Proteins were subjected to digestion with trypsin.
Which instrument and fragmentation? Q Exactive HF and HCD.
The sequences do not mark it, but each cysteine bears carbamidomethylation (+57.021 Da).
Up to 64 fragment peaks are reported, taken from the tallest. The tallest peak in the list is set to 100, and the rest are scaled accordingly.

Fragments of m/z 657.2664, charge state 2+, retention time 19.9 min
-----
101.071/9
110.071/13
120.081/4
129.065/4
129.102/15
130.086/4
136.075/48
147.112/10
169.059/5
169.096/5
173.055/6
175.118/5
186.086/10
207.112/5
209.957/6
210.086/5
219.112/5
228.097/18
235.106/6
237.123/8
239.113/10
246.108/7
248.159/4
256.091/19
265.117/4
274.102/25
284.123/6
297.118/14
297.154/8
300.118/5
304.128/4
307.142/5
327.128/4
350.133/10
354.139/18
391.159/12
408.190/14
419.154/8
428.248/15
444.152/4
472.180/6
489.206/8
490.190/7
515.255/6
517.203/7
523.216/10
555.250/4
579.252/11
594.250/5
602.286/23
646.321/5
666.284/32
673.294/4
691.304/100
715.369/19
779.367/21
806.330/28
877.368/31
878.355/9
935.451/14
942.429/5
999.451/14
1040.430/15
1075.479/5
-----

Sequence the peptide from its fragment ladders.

Precursor m/z 657.2664, charge 2+, neutral mass 1312.518 Da.

y-ion ladder, read starting at the C-terminus, from H2O plus a proton (19.018):
y1 147.112: +128.094 = K
y2 248.159: +101.047 = T
y3 408.190: +160.031 = C(+57.02)
y4 523.216: +115.026 = D
y5 594.250: +71.034 = A
y6 691.304: +97.054 = P
y7 806.330: +115.026 = D
y8 877.368: +71.038 = A
y9 1040.430: +163.062 = Y
Beyond the last y ion, up to the whole peptide (MH+): 273.10 = a gap that fits C(+57.02) + L/I, or S + W (order open)

b series, N-terminal residue first, counted from a proton (1.007):
b2 173.055: +172.048 = a gap that fits D + G (order open)
b3 274.102: +101.047 = T

Sequence with mass gaps: {172.048}TYADPADCTK.

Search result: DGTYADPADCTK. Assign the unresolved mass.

DG accounts for the 172.048 gap (calc. 172.048).
Peptide mass: 1312.524 Da (calculated).

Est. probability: 99%
Matched peaks: {"129.102": "y1-H2O+", "130.086": "y1-NH3+", "136.075": "imm(Y)", "147.112": "y1+", "169.096": "int PA", "173.055": "b2+", "207.112": "int YA-CO", "235.106": "int YA", "237.123": "int TY-CO", "246.108": "a3+", "248.159": "y2+", "256.091": "b3-H2O+", "265.117": "int TY", "274.102": "b3+", "284.123": "int ADP", "350.133": "int YAD", "391.159": "y3-NH3+", "408.190": "y3+", "419.154": "b4-H2O+", "444.152": "int PADC", "490.190": "b5-H2O+", "523.216": "y4+", "594.250": "y5+", "673.294": "y6-H2O+", "691.304": "y6+", "806.330": "y7+", "877.368": "y8+", "1040.430": "y9+"}